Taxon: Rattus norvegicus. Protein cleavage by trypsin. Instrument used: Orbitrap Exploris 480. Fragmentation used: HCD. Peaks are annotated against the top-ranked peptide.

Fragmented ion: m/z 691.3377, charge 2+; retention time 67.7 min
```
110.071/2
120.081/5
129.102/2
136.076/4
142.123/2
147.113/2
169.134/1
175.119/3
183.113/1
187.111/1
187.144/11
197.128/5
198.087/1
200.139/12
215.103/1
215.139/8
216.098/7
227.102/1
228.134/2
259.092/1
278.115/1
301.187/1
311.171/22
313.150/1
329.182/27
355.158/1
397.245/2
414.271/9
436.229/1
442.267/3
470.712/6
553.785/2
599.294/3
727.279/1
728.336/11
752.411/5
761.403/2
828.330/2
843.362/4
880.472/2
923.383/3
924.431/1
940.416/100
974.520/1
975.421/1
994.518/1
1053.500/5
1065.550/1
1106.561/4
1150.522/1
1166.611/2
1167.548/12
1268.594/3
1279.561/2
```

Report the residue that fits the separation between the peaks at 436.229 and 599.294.
The gap is 163.065, which matches tyrosine (Y), residue mass 163.063.

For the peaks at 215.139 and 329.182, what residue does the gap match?
The distance between the peaks is 114.043, which fits the residue mass of asparagine (N), 114.043.

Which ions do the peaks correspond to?
y1 +R 175.119
y3 +FN 436.229
y4 +Y 599.294
y5 +E 728.336
y6 +D 843.362
y7 +P 940.416
y7++ 470.712
y8 +I 1053.500
y9 +N 1167.548
y10 +T 1268.594
b2 +IT 215.139
b3 +N 329.182
b4 +I 442.267
y7-NH3 923.383
y9-NH3 1150.522
b2-H2O 197.128
b3-H2O 311.171
a2 187.144
a3 301.187
a4 414.271
int TN-H2O 198.087
int NI-CO 200.139
int TN 216.098
int NI 228.134
imm. F 120.081
imm. Y 136.076

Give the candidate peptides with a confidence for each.
* ITNIPDEYFNR (90%)

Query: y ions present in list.
y1, y3, y4, y5, y6, y7, y8, y9 and y10.

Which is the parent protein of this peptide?
Lumican (Lum, P51886), residues 217 to 227.